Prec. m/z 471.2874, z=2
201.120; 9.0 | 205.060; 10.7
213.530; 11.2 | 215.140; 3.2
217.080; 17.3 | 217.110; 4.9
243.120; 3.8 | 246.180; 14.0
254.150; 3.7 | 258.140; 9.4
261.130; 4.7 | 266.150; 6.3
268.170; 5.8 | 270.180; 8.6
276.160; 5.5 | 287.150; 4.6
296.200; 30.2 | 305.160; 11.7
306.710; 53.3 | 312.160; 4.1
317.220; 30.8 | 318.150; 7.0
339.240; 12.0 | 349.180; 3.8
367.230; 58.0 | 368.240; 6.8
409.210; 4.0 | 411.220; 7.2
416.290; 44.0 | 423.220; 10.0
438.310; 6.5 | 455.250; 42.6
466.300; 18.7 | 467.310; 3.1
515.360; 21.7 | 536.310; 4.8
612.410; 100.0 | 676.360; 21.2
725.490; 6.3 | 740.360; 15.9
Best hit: ESLPVVAVK
Certainty: 99%
Mods: none
Molecular formula: C43H76N10O13
Calculated mass: 940.5593 Da
Error: +1.0 ppm
Cleavages seen: 6 of 8
Neutral mass: 940.560 Da
Labelled peaks:
217.080 → b2
246.180 → y2
270.180 → int. VVA
296.200 → int. PVV
306.710 → y6(2+)
312.160 → b3-18
317.220 → y3
409.210 → b4-18
416.290 → y4
515.360 → y5
612.410 → y6
725.490 → y7

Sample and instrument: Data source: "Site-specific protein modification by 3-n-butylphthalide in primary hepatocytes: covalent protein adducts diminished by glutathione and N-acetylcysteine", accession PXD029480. The biological source of the sample is Rattus norvegicus. The peptides come from proteins digested with trypsin. Instrument used: Q Exactive HF-X.